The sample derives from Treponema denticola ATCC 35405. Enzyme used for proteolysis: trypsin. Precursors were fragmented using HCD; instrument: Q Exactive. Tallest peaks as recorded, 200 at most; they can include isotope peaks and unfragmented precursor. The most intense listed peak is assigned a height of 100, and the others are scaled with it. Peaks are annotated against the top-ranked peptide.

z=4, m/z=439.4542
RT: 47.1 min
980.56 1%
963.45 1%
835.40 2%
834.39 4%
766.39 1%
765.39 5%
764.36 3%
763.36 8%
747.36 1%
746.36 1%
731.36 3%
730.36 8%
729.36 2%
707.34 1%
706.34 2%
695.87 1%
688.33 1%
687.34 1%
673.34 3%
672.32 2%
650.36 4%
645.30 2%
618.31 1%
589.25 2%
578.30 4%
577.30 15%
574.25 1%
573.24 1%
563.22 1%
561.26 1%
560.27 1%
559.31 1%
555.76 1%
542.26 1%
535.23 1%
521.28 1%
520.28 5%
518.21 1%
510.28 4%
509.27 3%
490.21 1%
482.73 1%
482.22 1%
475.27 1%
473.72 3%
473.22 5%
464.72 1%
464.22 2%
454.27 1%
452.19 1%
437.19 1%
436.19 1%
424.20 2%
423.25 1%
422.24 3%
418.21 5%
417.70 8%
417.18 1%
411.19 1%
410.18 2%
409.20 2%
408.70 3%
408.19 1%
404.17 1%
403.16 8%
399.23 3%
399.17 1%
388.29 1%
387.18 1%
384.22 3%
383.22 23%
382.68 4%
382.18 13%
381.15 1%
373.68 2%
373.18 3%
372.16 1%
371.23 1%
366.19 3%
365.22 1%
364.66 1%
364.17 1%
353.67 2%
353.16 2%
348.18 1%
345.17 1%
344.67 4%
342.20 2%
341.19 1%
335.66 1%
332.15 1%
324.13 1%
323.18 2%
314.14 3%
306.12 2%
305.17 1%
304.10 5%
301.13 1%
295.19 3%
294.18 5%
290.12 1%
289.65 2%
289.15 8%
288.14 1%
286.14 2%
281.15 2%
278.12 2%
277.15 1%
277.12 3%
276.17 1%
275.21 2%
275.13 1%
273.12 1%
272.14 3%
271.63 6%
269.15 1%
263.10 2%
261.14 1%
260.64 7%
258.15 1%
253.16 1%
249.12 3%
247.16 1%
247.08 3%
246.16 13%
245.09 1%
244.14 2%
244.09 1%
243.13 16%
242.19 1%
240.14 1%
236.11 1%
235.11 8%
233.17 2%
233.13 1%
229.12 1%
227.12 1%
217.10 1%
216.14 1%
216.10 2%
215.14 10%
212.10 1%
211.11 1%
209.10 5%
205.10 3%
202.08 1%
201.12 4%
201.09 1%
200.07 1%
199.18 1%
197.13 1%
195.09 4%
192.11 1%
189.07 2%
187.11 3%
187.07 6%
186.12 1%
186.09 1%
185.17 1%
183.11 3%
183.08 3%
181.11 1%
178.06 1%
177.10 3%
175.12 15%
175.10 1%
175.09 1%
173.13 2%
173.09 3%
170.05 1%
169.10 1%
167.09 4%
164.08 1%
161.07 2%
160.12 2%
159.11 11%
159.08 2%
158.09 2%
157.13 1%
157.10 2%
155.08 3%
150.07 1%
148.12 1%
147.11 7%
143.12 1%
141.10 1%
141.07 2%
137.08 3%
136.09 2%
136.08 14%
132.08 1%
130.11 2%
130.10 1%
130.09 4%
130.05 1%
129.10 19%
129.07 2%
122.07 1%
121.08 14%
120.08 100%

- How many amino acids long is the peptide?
  The peptide is 16 residues long.

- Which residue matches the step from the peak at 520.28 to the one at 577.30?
  Taking the difference yields 57.02, in agreement with glycine (G), residue mass 57.02.

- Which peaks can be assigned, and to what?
  120.08 imm. F, 121.08 imm. F isotope, 129.07 int. AG, 129.10 int. VG-CO, 157.10 int. VG, 158.09 y1-NH3, 159.08 int. GE-CO, 161.07 int. GM-CO, 167.09 int. GH-CO, 173.09 int. EA-CO, 175.12 y1, 181.11 int. HA-CO, 183.08 int. EA-H2O, 187.07 int. GE, 189.07 int. GM, 192.11 y3++, 195.09 int. GH, 201.09 int. EA, 201.12 int. EV-CO, 209.10 int. HA, 211.11 int. EV-H2O, 215.14 a2, 216.14 a2 isotope, 229.12 int. EV, 235.11 int. DF-CO, 236.11 int. DF-CO isotope, 243.13 b2, 244.09 int. GEG, 244.14 b2 isotope, 246.16 y2, 247.08 int. MD, 247.16 y2 isotope, 249.12 int. FE-CO, 260.64 y4++, 261.14 y4++ isotope, 263.10 int. DF, 275.13 int. HH, 277.12 int. FE, 286.14 int. EVG, 288.14 int. VGM, 289.15 y5++, 289.65 y5++ isotope, 304.10 int. GMD, 306.12 int. EGH-H2O, 324.13 int. EGH, 332.15 int. GHH, 342.20 b3, 344.67 y6-H2O++, 353.67 y6++, 366.19 y3-NH3, 371.23 a4, 373.18 y7-H2O++, 373.68 y7-H2O++ isotope, 381.15 int. GEGH, 382.18 y7++, 382.68 y7++ isotope, 383.22 y3, 384.22 y3 isotope, 399.23 b4, 403.16 int. VGMD, 408.70 y8-H2O++, 409.20 y8-H2O++ isotope, 417.18 int. EVGM, 417.70 y8++, 418.21 y8++ isotope, 473.22 y9-H2O++, 473.72 y9-H2O++ isotope, 482.22 y9++, 520.28 y4, 521.28 y4 isotope, 555.76 y10++, 560.27 y5-NH3, 577.30 y5, 578.30 y5 isotope, 645.30 b6, 688.33 y6-H2O, 706.34 y6, 707.34 y6 isotope, 763.36 y7, 764.36 y7 isotope, 834.39 y8, 835.40 y8 isotope, 963.45 y9

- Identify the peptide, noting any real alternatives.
  LEVGMDFEAGEGHHAR
Conf.: high, 99%

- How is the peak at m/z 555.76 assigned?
  m/z 555.76 is y10++: the last 10 residues (FEAGEGHHAR), charge 2+.

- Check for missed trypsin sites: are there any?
  There are none.

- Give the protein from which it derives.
  Peptidyl-prolyl cis-trans isomerase (TDE_1925, Q73LE0), residues 90 to 105.

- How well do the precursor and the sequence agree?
  The error is +2.0 ppm, given a calculated m/z of 439.4533.